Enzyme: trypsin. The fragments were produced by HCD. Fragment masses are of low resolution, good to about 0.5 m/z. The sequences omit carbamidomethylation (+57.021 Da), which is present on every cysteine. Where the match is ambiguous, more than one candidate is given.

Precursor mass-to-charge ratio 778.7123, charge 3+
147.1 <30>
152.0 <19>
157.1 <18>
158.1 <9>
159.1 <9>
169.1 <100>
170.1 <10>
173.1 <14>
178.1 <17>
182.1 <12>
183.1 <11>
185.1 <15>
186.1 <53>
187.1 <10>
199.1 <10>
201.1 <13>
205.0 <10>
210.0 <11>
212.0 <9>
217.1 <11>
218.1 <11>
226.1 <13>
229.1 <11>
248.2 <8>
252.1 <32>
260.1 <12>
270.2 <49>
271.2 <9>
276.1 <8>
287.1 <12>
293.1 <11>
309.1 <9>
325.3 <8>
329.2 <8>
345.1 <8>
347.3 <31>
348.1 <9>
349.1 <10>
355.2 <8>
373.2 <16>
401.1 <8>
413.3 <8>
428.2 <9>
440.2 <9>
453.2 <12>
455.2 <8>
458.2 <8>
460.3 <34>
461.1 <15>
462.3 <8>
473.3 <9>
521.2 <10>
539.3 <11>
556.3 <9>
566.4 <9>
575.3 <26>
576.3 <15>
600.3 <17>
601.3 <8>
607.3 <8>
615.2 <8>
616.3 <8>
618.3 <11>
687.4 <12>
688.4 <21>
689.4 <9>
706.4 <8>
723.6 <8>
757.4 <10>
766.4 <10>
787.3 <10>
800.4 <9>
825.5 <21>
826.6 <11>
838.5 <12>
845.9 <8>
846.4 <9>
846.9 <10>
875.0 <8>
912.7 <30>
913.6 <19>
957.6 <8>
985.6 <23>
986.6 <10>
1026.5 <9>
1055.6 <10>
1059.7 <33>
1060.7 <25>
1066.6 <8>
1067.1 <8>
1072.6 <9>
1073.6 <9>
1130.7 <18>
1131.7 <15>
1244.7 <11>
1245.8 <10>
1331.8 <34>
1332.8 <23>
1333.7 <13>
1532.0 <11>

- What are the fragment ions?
  147.1 = y1+ +K, 347.3 = y3+ +SL, 460.3 = y4+ +I, 575.3 = y5+ +D, 688.4 = y6+ +I, 825.5 = y7+ +H, 413.3 = y7++, 912.7 = y8+ +S, 1059.7 = y9+ +F, 1130.7 = y10+ +A, 1244.7 = y11+ +N, 1331.8 = y12+ +S, 766.4 = y14++ +SI, 846.4 = y15++ +C, 875.0 = y16++ +G, 1026.5 = y19++ +ATM, 186.1 = b2+ +GQ, 455.2 = b5+ +PAT, 329.2 = y3-H2O+, 169.1 = b2-NH3+, 985.6 = b19-H2O++ or b10-H2O+, 689.4 = y6+ M+1, 826.6 = y7+ M+1, 913.6 = y8+ M+1, 1060.7 = y9+ M+1, 1131.7 = y10+ M+1, 1245.8 = y11+ M+1, 1332.8 = y12+ M+1

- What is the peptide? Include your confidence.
  GQPATMGCSISNAFSHIDISLK
Certainty: near certain, 99%
Lower-ranked matches: n/a

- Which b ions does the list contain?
  b2 and b5.